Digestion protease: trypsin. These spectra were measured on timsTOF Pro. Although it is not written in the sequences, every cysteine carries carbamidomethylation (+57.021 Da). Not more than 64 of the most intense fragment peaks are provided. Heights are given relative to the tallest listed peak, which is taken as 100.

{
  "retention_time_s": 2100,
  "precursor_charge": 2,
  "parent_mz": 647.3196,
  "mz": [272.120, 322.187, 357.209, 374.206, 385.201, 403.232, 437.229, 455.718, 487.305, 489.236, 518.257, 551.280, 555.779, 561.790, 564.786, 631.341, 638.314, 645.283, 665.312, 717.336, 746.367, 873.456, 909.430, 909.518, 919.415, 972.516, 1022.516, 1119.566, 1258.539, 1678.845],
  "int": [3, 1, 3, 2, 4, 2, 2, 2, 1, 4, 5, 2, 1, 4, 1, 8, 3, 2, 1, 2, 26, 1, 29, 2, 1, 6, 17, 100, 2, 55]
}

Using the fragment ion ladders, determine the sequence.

The precursor appears at m/z 647.3196 with charge 2+; its neutral mass is 1292.625 Da.

The y series is read from the C-terminus and starts from water plus a proton (19.018):
y? 403.232: +384.214 = a gap of unknown composition
y? 518.257: +115.025 = D
y? 631.341: +113.084 = L/I
y? 746.367: +115.026 = D
y? 909.430: +163.063 = Y
y? 1022.516: +113.086 = L/I
y? 1119.566: +97.050 = P
From: last y ion; to: whole peptide (MH+); difference: 174.07 = tentatively S + S

These singly charged ions give only part of the sequence: <174.07>PLYDLD<384.214>. L is written for L/I.

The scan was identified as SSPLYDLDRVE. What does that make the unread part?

174.07: SS, 174.064 by calculation
384.214: RVE, 384.212 by calculation
Peptide mass: 1292.625 Da (calculated).

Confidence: 0.99
Peaks accounted for: int PLY (374.206) | y3 (403.232) | int PLYD (489.236) | y4 (518.257) | y9-H2O(2+) (551.280) | b10-H2O(2+) (564.786) | y5 (631.341) | precursor-H2O(2+) (638.314) | b6-H2O (645.283) | y6 (746.367) | y7 (909.430) | y8 (1022.516) | y9 (1119.566)